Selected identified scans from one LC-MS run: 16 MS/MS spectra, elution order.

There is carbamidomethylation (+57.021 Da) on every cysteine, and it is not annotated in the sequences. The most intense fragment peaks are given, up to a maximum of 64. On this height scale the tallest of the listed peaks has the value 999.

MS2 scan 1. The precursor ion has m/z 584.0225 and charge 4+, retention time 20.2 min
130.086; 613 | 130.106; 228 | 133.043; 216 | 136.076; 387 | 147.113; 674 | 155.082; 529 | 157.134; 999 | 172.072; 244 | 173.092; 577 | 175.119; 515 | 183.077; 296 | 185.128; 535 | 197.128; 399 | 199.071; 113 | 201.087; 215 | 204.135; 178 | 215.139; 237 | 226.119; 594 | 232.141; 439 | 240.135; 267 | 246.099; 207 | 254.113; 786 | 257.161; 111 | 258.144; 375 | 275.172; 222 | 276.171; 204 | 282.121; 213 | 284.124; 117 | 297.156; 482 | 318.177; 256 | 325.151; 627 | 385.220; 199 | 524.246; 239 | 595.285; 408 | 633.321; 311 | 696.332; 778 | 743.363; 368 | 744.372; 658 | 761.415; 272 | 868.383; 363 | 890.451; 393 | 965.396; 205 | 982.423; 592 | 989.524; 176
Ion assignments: y1+ at 147.113, y2+ at 275.172, y5+ at 633.321, y6+ at 761.415, y7+ at 890.451, y8+ at 989.524, b2+ at 201.087, y1-NH3+ at 130.086, y2-H2O+ at 257.161, y2-NH3+ at 258.144, y3-H2O+ at 385.220, b2-H2O+ at 183.077, b3-H2O+ at 254.113, b4-H2O+ at 325.151, a2+ at 173.092, internal-GSH at 282.121, imm C(cam) at 133.043
Assignment: EAAALGSHGSCSSEVEKETQQK
Match confidence: 0.90
Other candidates: nothing close
Chemical formula: C93H153N29O39S
Protein's organism: Equus caballus
Probable co-eluting peptide: LANGDTAYEGR, charge 2, m/z 583.78; its peaks: y1+ at 175.119, b2+ at 185.128, y2+ at 232.141, y4+ at 524.246, y5+ at 595.285, y6+ at 696.332, y8+ at 868.383, y9+ at 982.423

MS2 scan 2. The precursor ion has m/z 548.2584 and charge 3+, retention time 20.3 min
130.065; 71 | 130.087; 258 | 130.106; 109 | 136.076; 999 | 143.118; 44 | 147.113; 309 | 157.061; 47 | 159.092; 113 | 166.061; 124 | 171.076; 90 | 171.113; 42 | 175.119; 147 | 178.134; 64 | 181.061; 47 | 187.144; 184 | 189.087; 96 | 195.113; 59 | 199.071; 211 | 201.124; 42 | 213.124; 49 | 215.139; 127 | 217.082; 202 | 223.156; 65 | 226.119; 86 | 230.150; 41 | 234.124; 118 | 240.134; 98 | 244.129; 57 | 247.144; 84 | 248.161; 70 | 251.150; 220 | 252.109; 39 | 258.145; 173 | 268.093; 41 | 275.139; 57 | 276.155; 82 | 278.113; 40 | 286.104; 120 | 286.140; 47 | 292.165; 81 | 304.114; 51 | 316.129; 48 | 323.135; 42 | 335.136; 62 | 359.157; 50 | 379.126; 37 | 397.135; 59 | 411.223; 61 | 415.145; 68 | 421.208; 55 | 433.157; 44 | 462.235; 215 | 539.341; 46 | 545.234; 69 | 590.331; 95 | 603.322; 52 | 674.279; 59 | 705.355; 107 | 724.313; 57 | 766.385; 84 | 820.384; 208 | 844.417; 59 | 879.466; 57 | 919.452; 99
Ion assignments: y1+ at 147.113, y2+ at 276.155, y3+ at 462.235, y4+ at 590.331, y5+ at 705.355, y6+ at 820.384, y7+ at 919.452, b2+ at 292.165, b3+ at 421.208, b6+ at 724.313, y1-NH3+ at 130.087, y2-H2O+ at 258.145, b2-NH3+ at 275.139, internal-ES-CO at 189.087, internal-ES-H2O at 199.071, internal-ES at 217.082, internal-DK at 244.129, internal-ESS-H2O at 286.104, internal-ESS at 304.114, internal-WE at 316.129, internal-DDK at 359.157, internal-ESSE at 433.157, internal-DDKW at 545.234, imm Y at 136.076, imm W at 159.092
Assignment: YKESSEVDDKWEK
Match confidence: 0.99
Other candidates: nothing close
Chemical formula: C72H107N17O27

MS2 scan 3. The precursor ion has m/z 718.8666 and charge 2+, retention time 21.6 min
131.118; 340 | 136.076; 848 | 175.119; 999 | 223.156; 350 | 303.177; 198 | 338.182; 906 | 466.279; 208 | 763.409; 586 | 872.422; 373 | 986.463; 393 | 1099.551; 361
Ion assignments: y1+ at 175.119, y2+ at 303.177, y9+ at 872.422, y10+ at 986.463, y11+ at 1099.551, b3+ at 338.182
Assignment: SLHINGAGSPAEQR
Match confidence: 0.90
Other candidates: nothing close
Chemical formula: C59H97N21O21
Protein's organism: Equus caballus

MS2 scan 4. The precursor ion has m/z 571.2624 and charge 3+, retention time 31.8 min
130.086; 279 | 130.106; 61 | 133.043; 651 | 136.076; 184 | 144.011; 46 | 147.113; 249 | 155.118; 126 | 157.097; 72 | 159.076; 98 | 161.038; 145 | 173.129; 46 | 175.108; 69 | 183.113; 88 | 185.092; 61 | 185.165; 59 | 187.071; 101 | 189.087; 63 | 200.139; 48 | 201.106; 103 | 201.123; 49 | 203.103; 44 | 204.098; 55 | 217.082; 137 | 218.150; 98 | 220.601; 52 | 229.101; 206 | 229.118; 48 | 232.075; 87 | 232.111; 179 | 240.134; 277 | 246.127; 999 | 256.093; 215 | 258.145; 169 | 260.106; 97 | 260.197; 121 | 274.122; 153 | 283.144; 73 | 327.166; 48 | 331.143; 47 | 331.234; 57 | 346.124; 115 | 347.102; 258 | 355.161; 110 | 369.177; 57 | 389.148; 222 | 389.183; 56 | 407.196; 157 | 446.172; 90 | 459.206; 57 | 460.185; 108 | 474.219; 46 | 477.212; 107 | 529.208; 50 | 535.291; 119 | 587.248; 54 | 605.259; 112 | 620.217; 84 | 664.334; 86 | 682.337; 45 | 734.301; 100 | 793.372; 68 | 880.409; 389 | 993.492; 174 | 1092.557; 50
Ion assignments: y1+ at 147.113, y3+ at 407.196, y4+ at 535.291, y5+ at 664.334, y6+ at 793.372, y7+ at 880.409, y8+ at 993.492, y9+ at 1092.557, b2+ at 274.122, b3+ at 389.148, b4+ at 460.185, b5+ at 620.217, y1-NH3+ at 130.086, y2-H2O+ at 258.145, y3-H2O+ at 389.183, a1+ at 133.043, a2+ at 246.127, internal-DA-CO at 159.076, internal-IS-CO at 173.129, internal-IS-H2O at 183.113, internal-DA at 187.071, internal-SE-CO at 189.087, internal-IS at 201.123, internal-SE at 217.082, internal-LD at 229.118, internal-AC at 232.075, internal-CV-CO at 232.111, internal-CV at 260.106, internal-ACV at 331.143, internal-SEE at 346.124, internal-DAC at 347.102, internal-DACV at 446.172, internal-ISEE at 459.206, internal-SEEK at 474.219
Assignment: CLDACVISEEKMEK
Match confidence: 0.99
Other candidates: nothing close
Chemical formula: C69H118N18O26S3
Protein's organism: Equus caballus

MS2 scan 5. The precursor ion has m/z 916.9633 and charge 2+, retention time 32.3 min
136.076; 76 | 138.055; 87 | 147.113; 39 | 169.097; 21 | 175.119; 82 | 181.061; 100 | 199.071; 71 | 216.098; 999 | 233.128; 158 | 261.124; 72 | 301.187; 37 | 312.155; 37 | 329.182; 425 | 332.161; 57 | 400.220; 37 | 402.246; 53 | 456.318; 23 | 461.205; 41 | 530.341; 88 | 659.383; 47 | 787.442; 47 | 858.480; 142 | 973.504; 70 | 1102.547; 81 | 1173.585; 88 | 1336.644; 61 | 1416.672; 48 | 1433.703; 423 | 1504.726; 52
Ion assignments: y1+ at 175.119, y3+ at 402.246, y4+ at 530.341, y5+ at 659.383, y6+ at 787.442, y7+ at 858.480, y8+ at 973.504, y9+ at 1102.547, y10+ at 1173.585, y11+ at 1336.644, y12+ at 1433.703, y13+ at 1504.726, b2+ at 216.098, b3+ at 329.182, b4+ at 400.220, y12-NH3+ at 1416.672, b2-NH3+ at 199.071, b3-NH3+ at 312.155, a3+ at 301.187, internal-AP at 169.097, internal-PY-CO at 233.128, internal-PY at 261.124, internal-APY at 332.161, internal-PYAE at 461.205, imm Y at 136.076
Assignment: SQLAPYAEDAQEKLNR
Match confidence: 0.99
Other candidates: nothing close
Chemical formula: C78H125N23O28
Protein's organism: Equus caballus

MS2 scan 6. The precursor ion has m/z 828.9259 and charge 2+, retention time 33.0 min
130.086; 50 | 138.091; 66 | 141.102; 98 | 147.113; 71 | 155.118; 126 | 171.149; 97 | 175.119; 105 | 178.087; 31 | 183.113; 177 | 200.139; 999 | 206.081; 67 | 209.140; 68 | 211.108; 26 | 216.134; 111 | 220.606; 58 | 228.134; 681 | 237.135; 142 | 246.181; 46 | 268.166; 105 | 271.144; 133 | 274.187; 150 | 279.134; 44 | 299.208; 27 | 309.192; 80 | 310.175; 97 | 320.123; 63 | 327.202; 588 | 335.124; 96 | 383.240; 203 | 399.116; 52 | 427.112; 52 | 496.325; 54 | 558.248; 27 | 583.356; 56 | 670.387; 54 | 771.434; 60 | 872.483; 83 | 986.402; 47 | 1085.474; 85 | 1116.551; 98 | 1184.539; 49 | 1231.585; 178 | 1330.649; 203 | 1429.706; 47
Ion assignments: y1+ at 147.113, y2+ at 246.181, y3+ at 383.240, y4+ at 496.325, y5+ at 583.356, y6+ at 670.387, y7+ at 771.434, y8+ at 872.483, y10+ at 1116.551, y11+ at 1231.585, y12+ at 1330.649, y13+ at 1429.706, b2+ at 228.134, b3+ at 327.202, y1-NH3+ at 130.086, b2-NH3+ at 211.108, b3-H2O+ at 309.192, b3-NH3+ at 310.175, a2+ at 200.139, a3+ at 299.208, internal-HV-CO at 209.140, internal-HV at 237.135
Assignment: NLVVDDETTSSLHVK
Match confidence: 0.99
Other candidates: nothing close
Chemical formula: C70H117N19O27
Protein's organism: Equus caballus

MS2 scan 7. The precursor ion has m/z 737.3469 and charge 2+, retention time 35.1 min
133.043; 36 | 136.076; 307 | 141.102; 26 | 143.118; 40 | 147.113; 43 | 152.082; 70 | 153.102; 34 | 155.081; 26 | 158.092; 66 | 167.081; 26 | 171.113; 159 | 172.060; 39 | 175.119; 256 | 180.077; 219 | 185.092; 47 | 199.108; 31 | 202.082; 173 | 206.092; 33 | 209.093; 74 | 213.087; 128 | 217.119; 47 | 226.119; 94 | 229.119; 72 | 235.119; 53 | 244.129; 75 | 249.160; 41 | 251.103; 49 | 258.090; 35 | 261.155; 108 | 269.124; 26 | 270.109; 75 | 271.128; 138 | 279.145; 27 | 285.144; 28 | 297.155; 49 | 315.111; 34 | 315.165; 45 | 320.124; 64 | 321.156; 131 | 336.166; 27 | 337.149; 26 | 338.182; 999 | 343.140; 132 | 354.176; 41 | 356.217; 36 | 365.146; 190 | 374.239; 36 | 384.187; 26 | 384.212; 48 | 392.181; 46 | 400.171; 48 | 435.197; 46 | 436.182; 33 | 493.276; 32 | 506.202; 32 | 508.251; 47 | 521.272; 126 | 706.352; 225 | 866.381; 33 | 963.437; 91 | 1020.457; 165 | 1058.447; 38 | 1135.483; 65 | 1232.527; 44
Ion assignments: y1+ at 175.119, y4+ at 508.251, y6+ at 706.352, y7+ at 866.381, y8+ at 963.437, y9+ at 1020.457, y10+ at 1135.483, y11+ at 1232.527, b2+ at 171.113, y1-NH3+ at 158.092, b2-H2O+ at 153.102, a2+ at 143.118, internal-GAP at 226.119, internal-PDG at 270.109, internal-GPC at 315.111, imm C(cam) at 133.043
Assignment: LGAPDGPCPTGFER
Match confidence: 0.99
Other candidates: nothing close
Chemical formula: C63H96N18O21S
Protein's organism: Equus caballus

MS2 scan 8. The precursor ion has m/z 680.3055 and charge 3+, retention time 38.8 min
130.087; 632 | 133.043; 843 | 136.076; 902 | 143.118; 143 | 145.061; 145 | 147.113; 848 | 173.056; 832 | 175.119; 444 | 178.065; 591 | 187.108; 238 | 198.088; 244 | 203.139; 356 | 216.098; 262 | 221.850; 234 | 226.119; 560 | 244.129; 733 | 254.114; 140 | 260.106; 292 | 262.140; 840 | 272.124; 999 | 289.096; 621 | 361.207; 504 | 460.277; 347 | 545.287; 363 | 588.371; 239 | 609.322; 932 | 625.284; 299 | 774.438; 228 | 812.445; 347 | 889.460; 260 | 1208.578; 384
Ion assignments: y1+ at 147.113, y2+ at 262.140, y3+ at 361.207, y4+ at 460.277, y5+ at 588.371, y7+ at 774.438, y8+ at 889.460, y11+ at 1208.578, b2+ at 173.056, b3+ at 272.124, y1-NH3+ at 130.087, b3-H2O+ at 254.114, a2+ at 145.061, a3+ at 244.129, internal-VC at 260.106, internal-CQ at 289.096, imm C(cam) at 133.043
Assignment: DGVGDVCQGDFDADKVVDK
Match confidence: 0.99
Other candidates: nothing close
Chemical formula: C84H131N23O34S
Protein's organism: Equus caballus

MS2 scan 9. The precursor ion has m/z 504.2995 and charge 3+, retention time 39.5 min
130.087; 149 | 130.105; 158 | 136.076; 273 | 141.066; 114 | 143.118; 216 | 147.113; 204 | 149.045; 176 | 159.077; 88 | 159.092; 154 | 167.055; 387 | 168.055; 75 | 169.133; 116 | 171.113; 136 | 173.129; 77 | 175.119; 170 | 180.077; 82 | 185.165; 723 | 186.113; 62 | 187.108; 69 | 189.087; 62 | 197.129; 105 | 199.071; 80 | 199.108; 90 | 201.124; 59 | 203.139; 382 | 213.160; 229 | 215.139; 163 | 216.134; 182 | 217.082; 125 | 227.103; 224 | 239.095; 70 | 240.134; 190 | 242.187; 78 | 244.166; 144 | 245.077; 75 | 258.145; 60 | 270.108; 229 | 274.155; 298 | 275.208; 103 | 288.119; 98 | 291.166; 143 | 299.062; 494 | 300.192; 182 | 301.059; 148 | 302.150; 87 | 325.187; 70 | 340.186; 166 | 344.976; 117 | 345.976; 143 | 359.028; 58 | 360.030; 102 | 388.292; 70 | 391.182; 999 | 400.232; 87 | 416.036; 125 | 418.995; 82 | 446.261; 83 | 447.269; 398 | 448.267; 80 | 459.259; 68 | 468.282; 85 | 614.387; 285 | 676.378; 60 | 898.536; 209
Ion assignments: y1+ at 147.113, y2+ at 275.208, y3+ at 388.292, y5+ at 614.387, y8+ at 898.536, b2+ at 213.160, y1-NH3+ at 130.087, a2+ at 185.165
Assignment: VIASELGNLPELKK
Match confidence: 0.90
Other candidates: nothing close
Chemical formula: C68H119N17O21

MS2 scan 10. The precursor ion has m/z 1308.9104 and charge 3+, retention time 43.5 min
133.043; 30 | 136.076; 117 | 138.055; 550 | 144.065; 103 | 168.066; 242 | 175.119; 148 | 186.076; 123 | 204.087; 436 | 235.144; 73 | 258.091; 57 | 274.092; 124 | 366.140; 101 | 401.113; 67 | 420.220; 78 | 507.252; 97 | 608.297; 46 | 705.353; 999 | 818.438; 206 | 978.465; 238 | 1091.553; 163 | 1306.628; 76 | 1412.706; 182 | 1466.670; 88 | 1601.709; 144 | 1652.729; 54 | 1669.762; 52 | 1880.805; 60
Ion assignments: y1+ at 175.119, y4+ at 420.220, y5+ at 507.252, y6+ at 608.297, y7+ at 705.353, y8+ at 818.438, y9+ at 978.465, y10+ at 1091.553, y12+ at 1306.628, y13+ at 1466.670, y15+ at 1652.729, y17+ at 1880.805, b14+ at 1601.709, a2+ at 235.144, internal-PC at 258.091, imm C(cam) at 133.043, imm Y at 136.076
Assignment: VYDESIQLDHEGTNPCSVNNGECSQLCLPTSGSTR
Match confidence: 0.90
Other candidates: nothing close
Chemical formula: C158H250N48O63S3
Protein's organism: Equus caballus

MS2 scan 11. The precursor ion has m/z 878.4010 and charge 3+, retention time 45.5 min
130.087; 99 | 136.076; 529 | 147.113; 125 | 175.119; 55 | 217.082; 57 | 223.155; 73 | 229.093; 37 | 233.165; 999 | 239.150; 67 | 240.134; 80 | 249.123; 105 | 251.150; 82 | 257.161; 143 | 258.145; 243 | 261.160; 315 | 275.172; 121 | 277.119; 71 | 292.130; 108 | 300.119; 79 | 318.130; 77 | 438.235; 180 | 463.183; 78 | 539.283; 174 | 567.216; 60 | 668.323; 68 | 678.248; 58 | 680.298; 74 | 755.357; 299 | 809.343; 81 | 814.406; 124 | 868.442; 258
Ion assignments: y1+ at 147.113, y2+ at 275.172, y3+ at 438.235, y4+ at 539.283, y5+ at 668.323, y6+ at 755.357, y7+ at 868.442, b2+ at 261.160, y1-NH3+ at 130.087, y2-H2O+ at 257.161, y2-NH3+ at 258.145, a2+ at 233.165, internal-SE at 217.082, internal-HL-CO at 223.155, internal-NN at 229.093, internal-FE-CO at 249.123, internal-HL at 251.150, internal-FE at 277.119, internal-YQ at 292.130, internal-SET-H2O at 300.119, internal-SET at 318.130, internal-FEGE at 463.183, imm Y at 136.076
Assignment: LFEGENEHLSSMNNYLSETYQK
Match confidence: 0.90
Other candidates: nothing close
Chemical formula: C114H169N29O41S
Protein's organism: Equus caballus

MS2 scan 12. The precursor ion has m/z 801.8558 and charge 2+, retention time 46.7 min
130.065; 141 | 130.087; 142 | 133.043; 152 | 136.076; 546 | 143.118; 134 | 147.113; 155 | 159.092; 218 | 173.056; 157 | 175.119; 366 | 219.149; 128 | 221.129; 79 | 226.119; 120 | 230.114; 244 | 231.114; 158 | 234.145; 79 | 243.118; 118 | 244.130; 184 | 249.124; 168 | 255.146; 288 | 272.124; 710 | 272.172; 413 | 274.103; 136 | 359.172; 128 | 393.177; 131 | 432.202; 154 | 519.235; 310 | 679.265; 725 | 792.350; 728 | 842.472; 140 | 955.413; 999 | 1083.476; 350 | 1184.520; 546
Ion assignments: y1+ at 175.119, y2+ at 272.172, y3+ at 432.202, y4+ at 519.235, y5+ at 679.265, y6+ at 792.350, y7+ at 955.413, y8+ at 1083.476, y9+ at 1184.520, b2+ at 173.056, b3+ at 272.124, y2-NH3+ at 255.146, a3+ at 244.130, internal-FT-CO at 221.129, internal-TQ at 230.114, internal-FT-H2O at 231.114, internal-FT at 249.124, internal-TQY at 393.177, imm C(cam) at 133.043, imm Y at 136.076
Assignment: GDVFTQYICSCPR
Match confidence: 0.99
Other candidates: nothing close
Chemical formula: C68H103N19O22S2

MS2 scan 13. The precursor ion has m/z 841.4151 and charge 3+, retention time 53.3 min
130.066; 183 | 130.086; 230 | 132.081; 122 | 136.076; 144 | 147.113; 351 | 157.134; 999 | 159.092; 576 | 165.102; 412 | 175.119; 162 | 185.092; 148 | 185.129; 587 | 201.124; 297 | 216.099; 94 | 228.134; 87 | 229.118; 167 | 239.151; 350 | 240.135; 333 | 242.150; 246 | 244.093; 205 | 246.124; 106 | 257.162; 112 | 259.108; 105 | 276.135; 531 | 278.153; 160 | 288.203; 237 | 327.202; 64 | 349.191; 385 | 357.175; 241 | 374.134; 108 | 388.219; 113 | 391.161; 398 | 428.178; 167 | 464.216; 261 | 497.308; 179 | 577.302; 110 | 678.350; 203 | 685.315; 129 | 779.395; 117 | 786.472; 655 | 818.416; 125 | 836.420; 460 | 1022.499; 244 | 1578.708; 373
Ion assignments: y1+ at 147.113, y2+ at 278.153, y3+ at 349.191, y4+ at 464.216, y5+ at 577.302, y6+ at 678.350, y7+ at 779.395, y8+ at 836.420, y9+ at 1022.499, y14+ at 1578.708, b2+ at 185.129, y1-NH3+ at 130.086, y8-H2O+ at 818.416, a2+ at 157.134, internal-PS at 185.092, internal-DL-CO at 201.124, internal-SQ at 216.099, internal-DL at 229.118, internal-LQ at 242.150, internal-QD at 244.093, internal-QK at 257.162, internal-FQ at 276.135, internal-QDL at 357.175, internal-FQD at 391.161, internal-PSQD at 428.178, imm W at 159.092
Assignment: ALFQDLQKPSQDEWGTTLDAMK
Match confidence: 0.99
Other candidates: nothing close
Chemical formula: C111H172N28O37S

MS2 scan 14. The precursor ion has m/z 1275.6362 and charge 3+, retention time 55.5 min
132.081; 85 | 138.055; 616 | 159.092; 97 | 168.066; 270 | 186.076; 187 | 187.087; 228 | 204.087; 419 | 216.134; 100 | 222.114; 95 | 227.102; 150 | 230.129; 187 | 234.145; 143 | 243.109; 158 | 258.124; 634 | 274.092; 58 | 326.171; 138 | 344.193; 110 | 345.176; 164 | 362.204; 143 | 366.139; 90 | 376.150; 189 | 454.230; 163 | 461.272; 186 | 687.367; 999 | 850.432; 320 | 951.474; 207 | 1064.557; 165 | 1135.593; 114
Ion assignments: y2+ at 234.145, y3+ at 362.204, y4+ at 461.272, y6+ at 687.367, y7+ at 850.432, y8+ at 951.474, y9+ at 1064.557, y10+ at 1135.593, b2+ at 258.124, y2-H2O+ at 216.134, y3-H2O+ at 344.193, y3-NH3+ at 345.176, a2+ at 230.129, internal-PE at 227.102, internal-NQ at 243.109, internal-PEV at 326.171, internal-PYD at 376.150, internal-PEVQ at 454.230, imm W at 159.092
Assignment: AWVNQLETQTGEASKLPYDVTTEQALTYPEVQSK
Match confidence: 0.90
Other candidates: nothing close
Chemical formula: C169H262N42O59
Protein's organism: Equus caballus

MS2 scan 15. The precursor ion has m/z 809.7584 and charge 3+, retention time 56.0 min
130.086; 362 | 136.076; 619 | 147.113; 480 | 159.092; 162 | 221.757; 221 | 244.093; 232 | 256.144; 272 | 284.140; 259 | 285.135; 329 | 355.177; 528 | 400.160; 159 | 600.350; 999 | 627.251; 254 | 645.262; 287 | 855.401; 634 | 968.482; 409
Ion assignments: y1+ at 147.113, y5+ at 600.350, b2+ at 285.135, b3+ at 400.160, b6+ at 645.262, b8+ at 855.401, b9+ at 968.482, y1-NH3+ at 130.086, b6-H2O+ at 627.251, internal-PW-CO at 256.144, internal-PW at 284.140, internal-PWA at 355.177, imm W at 159.092
Assignment: FHDASSPLLISGTSATELPWAVK
Match confidence: 0.90
Other candidates: nothing close
Chemical formula: C111H171N27O34
Protein's organism: Equus caballus

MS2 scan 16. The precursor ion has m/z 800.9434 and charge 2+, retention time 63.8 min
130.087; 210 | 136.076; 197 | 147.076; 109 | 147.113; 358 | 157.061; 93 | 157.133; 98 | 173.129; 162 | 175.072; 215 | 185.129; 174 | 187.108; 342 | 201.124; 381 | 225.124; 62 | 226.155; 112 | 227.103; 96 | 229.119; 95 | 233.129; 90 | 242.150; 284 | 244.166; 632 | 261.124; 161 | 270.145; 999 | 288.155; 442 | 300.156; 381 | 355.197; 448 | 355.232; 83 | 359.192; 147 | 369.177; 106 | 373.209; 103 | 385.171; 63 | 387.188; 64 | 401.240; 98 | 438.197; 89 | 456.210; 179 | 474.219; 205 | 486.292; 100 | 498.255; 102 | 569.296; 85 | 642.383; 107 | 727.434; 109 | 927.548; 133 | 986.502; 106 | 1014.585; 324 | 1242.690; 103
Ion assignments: y1+ at 147.113, y2+ at 244.166, y3+ at 373.209, y4+ at 486.292, y6+ at 727.434, y8+ at 927.548, y9+ at 1014.585, y11+ at 1242.690, b2+ at 175.072, b3+ at 288.155, b4+ at 359.192, b5+ at 474.219, y1-NH3+ at 130.087, y2-H2O+ at 226.155, y3-H2O+ at 355.197, b2-H2O+ at 157.061, b3-H2O+ at 270.145, b5-H2O+ at 456.210, b6-H2O+ at 569.296, a2+ at 147.076, internal-LA-CO at 157.133, internal-SL-CO at 173.129, internal-LA at 185.129, internal-SL at 201.124, internal-EP at 227.103, internal-DI at 229.119, internal-LQ at 242.150, internal-LAD at 300.156, internal-LLQ at 355.232, internal-SLAD at 387.188, internal-ISSL at 401.240
Assignment: SSLADISSLLQIEPK
Match confidence: 0.99
Other candidates: nothing close
Chemical formula: C70H121N17O25
Protein's organism: Equus caballus

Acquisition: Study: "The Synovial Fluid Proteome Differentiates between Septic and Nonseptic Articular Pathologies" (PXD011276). Biological source: Equus caballus. The sample: material: synovial fluid; health: healthy; collection: post mortem, abattoir; extract: ProteoMiner low-abundance protein enrichment, on-bead tryptic digest. Protein cleavage by trypsin. The instrument in this experiment was Q Exactive.